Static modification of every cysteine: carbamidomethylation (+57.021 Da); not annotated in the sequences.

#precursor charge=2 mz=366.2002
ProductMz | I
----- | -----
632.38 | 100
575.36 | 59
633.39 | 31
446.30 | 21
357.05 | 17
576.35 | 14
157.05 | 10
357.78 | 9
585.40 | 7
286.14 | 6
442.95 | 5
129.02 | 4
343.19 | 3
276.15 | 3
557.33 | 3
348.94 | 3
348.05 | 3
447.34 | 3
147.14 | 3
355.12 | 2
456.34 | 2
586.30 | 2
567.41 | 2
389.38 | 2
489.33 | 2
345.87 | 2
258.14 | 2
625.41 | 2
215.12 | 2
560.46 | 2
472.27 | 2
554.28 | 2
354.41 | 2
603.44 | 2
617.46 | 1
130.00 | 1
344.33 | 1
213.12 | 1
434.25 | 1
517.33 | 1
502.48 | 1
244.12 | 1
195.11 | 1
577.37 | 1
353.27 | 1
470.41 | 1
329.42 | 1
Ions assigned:
* 147.14 = y1
* 157.05 = b2
* 276.15 = y2
* 286.14 = b3
* 343.19 = b4
* 357.05 = p-H2O^2+
* 446.30 = y4
* 447.34 = y4 M+1
* 456.34 = b5
* 575.36 = y5
* 576.35 = y5 M+1
* 585.40 = b6
* 586.30 = b6 M+1
* 632.38 = y6
* 633.39 = y6 M+1
Suggested sequence: VGEGIEK (confidence 99%)
Mass error: -0.4 ppm; Cleavages seen: 6 of 6; Neutral mass: 730.386 Da; Specificity: one end was not made by the enzyme; Order not shown by the fragments: none

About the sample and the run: Organisms in this study: Mycoplasmoides genitalium G37 and Mycoplasma mycoides subsp. capri str. GM12. Stationary-phase cells grown in SP4 with maltose, PBS-washed, osmotically lysed, membranes pelleted at 36,000 x g; Rapigest, reduction/alkylation, trypsin/Lys-C digest, C18 cleanup; nanoLC C18 on Orbitrap Velos Pro, top-18 CID DDA. Experimental condition: strain: JCVI-Syn3A; material: membrane-enriched cell fraction; genotype: synthetic minimal genome; medium: SP4 medium with 3 mg/mL maltose; time: stationary phase; extract: trypsin/Lys-C digest, C18 cleanup. Proteins were subjected to digestion with trypsin. Acquisition instrument: LTQ Orbitrap Velos Pro. Expect fragment mass errors of up to 0.5 m/z.